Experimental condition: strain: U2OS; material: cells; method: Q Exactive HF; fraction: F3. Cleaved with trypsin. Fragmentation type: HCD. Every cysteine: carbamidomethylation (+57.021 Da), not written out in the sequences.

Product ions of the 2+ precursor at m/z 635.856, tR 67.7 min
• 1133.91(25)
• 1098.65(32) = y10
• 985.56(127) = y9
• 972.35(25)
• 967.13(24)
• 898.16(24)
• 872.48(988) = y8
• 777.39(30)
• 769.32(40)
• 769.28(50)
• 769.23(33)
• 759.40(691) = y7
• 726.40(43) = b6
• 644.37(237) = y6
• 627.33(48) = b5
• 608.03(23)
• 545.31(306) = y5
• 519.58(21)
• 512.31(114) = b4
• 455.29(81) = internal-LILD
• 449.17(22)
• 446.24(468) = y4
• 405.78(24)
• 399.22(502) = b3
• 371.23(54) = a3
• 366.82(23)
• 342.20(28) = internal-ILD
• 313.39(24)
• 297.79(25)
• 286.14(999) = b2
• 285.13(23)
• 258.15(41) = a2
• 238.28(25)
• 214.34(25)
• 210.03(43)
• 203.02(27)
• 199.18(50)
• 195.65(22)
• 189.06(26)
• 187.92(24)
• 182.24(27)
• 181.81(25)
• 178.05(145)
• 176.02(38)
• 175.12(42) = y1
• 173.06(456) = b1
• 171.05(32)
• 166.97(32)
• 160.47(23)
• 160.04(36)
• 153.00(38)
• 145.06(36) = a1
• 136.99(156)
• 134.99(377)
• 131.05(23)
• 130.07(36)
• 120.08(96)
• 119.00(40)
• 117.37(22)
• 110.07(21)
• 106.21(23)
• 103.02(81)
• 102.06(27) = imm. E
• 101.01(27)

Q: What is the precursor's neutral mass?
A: 1269.697 Da, which is the difference m/z − 1.00728 multiplied by 2.

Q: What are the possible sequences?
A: [Carbamyl]-ELILDVVPSSR, probability 99%

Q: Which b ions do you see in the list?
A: b1, b2, b3, b4, b5 and b6.